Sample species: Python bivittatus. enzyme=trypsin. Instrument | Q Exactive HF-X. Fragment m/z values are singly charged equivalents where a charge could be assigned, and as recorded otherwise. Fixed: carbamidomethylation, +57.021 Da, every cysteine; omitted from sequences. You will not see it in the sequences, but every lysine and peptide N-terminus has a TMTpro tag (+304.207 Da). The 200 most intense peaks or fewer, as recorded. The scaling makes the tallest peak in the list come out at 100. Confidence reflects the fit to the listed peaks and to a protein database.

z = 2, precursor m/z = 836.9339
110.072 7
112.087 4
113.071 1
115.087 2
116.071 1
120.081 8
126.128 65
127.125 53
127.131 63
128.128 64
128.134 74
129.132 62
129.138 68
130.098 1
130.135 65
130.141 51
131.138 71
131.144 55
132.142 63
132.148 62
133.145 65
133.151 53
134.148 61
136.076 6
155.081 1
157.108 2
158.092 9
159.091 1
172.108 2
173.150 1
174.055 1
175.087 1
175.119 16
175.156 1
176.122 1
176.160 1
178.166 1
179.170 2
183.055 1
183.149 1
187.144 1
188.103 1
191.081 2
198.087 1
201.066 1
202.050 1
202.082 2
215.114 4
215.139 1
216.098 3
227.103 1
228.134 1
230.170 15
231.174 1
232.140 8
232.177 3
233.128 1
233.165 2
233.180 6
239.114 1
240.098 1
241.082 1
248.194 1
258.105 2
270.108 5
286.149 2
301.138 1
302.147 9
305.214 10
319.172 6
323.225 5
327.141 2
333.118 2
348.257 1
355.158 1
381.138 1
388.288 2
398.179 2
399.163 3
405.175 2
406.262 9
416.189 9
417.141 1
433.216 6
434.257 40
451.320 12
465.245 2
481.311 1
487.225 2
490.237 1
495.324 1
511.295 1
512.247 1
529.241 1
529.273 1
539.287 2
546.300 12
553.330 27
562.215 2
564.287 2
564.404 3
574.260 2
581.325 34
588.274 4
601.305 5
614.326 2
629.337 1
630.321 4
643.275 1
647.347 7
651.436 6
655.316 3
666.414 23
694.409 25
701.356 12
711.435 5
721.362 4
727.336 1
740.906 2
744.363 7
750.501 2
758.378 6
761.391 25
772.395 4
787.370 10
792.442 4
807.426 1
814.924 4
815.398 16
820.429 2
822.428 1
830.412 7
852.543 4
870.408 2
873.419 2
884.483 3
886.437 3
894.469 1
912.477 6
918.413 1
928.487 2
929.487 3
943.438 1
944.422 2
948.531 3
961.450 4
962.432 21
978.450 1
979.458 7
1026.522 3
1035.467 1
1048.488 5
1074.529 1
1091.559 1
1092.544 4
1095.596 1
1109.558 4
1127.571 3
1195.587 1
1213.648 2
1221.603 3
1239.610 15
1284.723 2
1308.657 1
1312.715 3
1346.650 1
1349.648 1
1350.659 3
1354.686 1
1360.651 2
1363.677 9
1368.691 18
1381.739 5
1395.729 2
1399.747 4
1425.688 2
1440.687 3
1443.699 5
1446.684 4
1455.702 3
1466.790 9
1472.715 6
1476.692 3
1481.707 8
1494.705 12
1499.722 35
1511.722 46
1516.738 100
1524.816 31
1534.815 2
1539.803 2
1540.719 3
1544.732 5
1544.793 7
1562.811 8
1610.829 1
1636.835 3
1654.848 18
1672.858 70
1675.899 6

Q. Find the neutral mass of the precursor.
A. 1671.853 Da. Working: subtract the proton mass 1.00728 from the m/z, then multiply by 2.

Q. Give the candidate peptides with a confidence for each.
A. EFIW[Dioxidation]NTLNSGR
Probability correct: 90%

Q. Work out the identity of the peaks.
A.
- 112.087: R-NH3 immonium
- 120.081: F immonium
- 126.128: tag reporter
- 127.125: tag reporter
- 127.131: tag reporter
- 128.128: tag reporter
- 128.134: tag reporter
- 129.132: tag reporter
- 129.138: tag reporter
- 130.135: tag reporter
- 130.141: tag reporter
- 131.138: tag reporter
- 131.144: tag reporter
- 132.142: tag reporter
- 132.148: tag reporter
- 133.145: tag reporter
- 133.151: tag reporter
- 134.148: tag reporter
- 157.108: y1-H2O
- 158.092: y1-NH3
- 159.091: W immonium
- 175.119: y1
- 176.122: y1+i
- 215.114: y2-NH3
- 232.140: y2
- 302.147: y3-NH3
- 305.214: whole tag
- 319.172: y3
- 406.262: a1
- 416.189: y4-NH3
- 433.216: y4
- 434.257: b1
- 490.237: y8^2
- 529.273: y5-NH3
- 546.300: y5
- 553.330: a2
- 581.325: b2
- 629.337: y6-H2O
- 630.321: y6-NH3
- 647.347: y6
- 666.414: a3
- 694.409: b3
- 744.363: y7-NH3
- 761.391: y7
- 884.483: a4
- 894.469: b4-H2O
- 912.477: b4
- 961.450: y8-H2O
- 962.432: y8-NH3
- 979.458: y8
- 1026.522: b5
- 1074.529: y9-H2O
- 1092.544: y9
- 1109.558: b6-H2O
- 1127.571: b6
- 1221.603: y10-H2O
- 1239.610: y10
- 1354.686: b8
- 1672.858: p

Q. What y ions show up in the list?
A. y1, y2, y3, y4, y5, y6, y7, y8, y9 and y10.

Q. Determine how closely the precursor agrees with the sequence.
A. Taking 836.9343 as the calculated m/z, the error equals -0.5 ppm.

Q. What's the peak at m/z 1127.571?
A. The signal at m/z 1127.571 corresponds to b6, namely the first 6 residues (EFIWNT), charge 1+.

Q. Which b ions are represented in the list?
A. b1, b2, b3, b4, b5, b6 and b8.